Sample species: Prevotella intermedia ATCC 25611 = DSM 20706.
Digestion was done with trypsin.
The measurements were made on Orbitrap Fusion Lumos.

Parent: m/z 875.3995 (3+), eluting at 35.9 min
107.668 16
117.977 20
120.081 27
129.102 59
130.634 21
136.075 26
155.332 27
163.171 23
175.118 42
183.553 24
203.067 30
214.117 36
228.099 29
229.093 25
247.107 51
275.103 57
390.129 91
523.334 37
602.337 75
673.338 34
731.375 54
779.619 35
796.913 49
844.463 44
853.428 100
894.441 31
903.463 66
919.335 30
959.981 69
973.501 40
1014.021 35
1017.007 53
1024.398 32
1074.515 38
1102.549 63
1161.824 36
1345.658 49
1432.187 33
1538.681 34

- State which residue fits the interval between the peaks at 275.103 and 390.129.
  gap=115.026; residue=aspartate (D); residue mass=115.027

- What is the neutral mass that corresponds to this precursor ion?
  Neutral mass: 2623.177 Da; formula: (m/z − 1.00728) × 3.

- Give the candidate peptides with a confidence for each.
  [Gln->pyro-Glu]-QYDSDNNVNFVDKEELEANKNR
Confidence: 99%

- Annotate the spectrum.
  853.428  y14 2+
390.129  b3
602.337  y5
959.981  y16 2+
1102.549  y9
275.103  b2
731.375  y6
1017.007  y17 2+
247.107  a2
1345.658  y11
844.463  y7
175.118  y1
973.501  y8
1074.515  y18 2+
214.117  int. NV
673.338  y11 2+
894.441  y15-NH3 2+
203.067  int. DS
919.335  b8
120.081  F immonium
136.075  Y immonium
229.093  int. NN

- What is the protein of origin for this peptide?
  FtsK/SpoIIIE family cell division protein (PIOMA14_II_0668, A0A0T7APX3), residues 351 to 372 (shared; other genes: 13).

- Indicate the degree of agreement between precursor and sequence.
  Error -0.8 ppm vs. calculated m/z 875.4002.

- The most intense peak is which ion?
  What appears at m/z 853.428 is y14 2+, namely the last 14 residues (NFVDKEELEANKNR), charge 2+.